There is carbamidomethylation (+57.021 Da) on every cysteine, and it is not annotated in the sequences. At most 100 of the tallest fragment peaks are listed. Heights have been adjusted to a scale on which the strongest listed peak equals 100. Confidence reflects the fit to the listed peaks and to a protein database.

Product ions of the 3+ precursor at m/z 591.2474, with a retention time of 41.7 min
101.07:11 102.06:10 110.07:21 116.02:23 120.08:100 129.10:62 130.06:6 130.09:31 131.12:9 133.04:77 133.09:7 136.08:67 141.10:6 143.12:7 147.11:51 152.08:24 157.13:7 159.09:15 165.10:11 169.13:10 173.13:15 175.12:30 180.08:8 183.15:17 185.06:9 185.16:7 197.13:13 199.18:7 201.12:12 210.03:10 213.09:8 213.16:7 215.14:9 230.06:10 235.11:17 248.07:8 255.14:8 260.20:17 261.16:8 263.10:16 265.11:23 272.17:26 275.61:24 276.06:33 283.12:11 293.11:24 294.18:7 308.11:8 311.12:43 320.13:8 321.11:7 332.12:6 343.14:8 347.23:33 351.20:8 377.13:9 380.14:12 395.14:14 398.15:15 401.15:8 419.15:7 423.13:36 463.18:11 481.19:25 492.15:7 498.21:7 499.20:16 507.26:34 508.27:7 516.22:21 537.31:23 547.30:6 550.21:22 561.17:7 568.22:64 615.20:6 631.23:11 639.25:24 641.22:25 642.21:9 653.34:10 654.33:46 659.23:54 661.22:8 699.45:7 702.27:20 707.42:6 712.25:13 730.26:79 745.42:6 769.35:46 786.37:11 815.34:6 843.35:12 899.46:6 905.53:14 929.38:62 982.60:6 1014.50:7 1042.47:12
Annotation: 147.11 y1 | 260.20 y2 | 347.23 y3 | 507.26 y4 | 654.33 y5 | 769.35 y6 | 929.38 y7 | 1042.47 y8 | 180.08 b1 | 311.12 b2 | 398.15 b3 | 499.20 b4 | 659.23 b5 | 730.26 b6 | 843.35 b7 | 129.10 y1-H2O | 130.09 y1-NH3 | 293.11 b2-H2O | 380.14 b3-H2O | 481.19 b4-H2O | 641.22 b5-H2O | 321.11 b5-H2O 2+ | 712.25 b6-H2O | 152.08 a1 | 283.12 a2 | 631.23 a5 | 702.27 a6 | 173.13 internal SL-CO | 201.12 internal SL | 230.06 internal CS-H2O | 235.11 internal DF-CO | 248.07 internal CS | 263.10 internal DF | 276.06 internal CD | 308.11 internal FC | 377.13 internal FCS-H2O | 395.14 internal FCS | 423.13 internal CDF | 110.07 immonium H | 120.08 immonium F | 133.04 immonium C(cam)
Best hit: (ac)-HMSTCALCDFCSLK
Confidence in the match: firm, 99%
Mods: acetylation on the N-terminus
Formula: C72H114N20O24S4
Calculated mass: 1770.7198 Da
Mass error: +0.3 ppm
Matched intensity: 61%
Taxon: Homo sapiens
Measured neutral mass: 1770.720 Da
Order not shown by the fragments: none

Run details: Species sampled: Homo sapiens. Recorded for this sample: material: ejaculated spermatozoa. Proteins were digested with trypsin. Tandem mass spectra were obtained by HCD.